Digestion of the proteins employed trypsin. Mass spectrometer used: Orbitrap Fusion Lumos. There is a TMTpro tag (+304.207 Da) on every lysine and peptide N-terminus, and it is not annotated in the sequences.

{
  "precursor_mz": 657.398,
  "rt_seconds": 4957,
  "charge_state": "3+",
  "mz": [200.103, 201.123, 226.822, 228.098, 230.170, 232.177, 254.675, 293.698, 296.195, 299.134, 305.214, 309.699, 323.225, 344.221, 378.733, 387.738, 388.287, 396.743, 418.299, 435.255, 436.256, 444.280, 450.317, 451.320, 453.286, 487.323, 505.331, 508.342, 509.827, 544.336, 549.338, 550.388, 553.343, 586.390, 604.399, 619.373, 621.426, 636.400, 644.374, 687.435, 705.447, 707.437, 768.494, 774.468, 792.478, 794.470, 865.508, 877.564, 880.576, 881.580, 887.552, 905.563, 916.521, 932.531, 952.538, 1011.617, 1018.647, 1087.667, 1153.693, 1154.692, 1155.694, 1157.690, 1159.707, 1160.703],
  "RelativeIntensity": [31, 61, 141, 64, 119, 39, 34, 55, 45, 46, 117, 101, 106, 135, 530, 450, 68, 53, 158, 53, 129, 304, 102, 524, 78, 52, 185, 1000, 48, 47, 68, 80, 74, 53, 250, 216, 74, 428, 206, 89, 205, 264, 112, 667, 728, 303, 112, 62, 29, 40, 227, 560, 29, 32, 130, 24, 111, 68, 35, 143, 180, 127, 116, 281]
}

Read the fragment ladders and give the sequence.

The precursor's neutral mass is 1969.172 Da, given m/z 657.398 and charge 3+.

y fragments, read from the C-terminus, starting with one water and one proton (19.018):
y1 451.320: +432.302 = K(+304.21)
y2 508.342: +57.022 = G
y3 636.400: +128.058 = Q
y4 707.437: +71.037 = A
y5 794.470: +87.033 = S
y6 865.508: +71.038 = A
y7 952.538: +87.030 = S
The gap from the last y ion to the whole peptide (MH+) is 1017.64, which corresponds to a gap that this step does not resolve

For the b series, read from the N-terminus and start from a proton (1.007):
b1 418.299: +417.292 = L/I with the terminal +304.21
b2 505.331: +87.032 = S
b3 604.399: +99.068 = V
b4 705.447: +101.048 = T
b5 792.478: +87.031 = S
b6 905.563: +113.085 = L/I
b7 1018.647: +113.084 = L/I

ISVTSLISASAQGK, calculated mass 1969.170 Da, is the peptide that was matched. Caveat: nothing in these steps tells L from I.

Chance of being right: 99%
What each peak is:
* 200.103 = internal AQ
* 201.123 = internal VT
* 254.675 = y2++
* 305.214 = tag ion
* 418.299 = b1
* 451.320 = y1
* 487.323 = b2-H2O
* 505.331 = b2
* 508.342 = y2
* 586.390 = b3-H2O
* 604.399 = b3
* 619.373 = y3-NH3
* 636.400 = y3
* 687.435 = b4-H2O
* 705.447 = b4
* 707.437 = y4
* 774.468 = b5-H2O
* 792.478 = b5
* 794.470 = y5
* 865.508 = y6
* 877.564 = a6
* 887.552 = b6-H2O
* 905.563 = b6
* 952.538 = y7
* 1018.647 = b7
* 1087.667 = b8-H2O
* 1160.703 = y9-H2O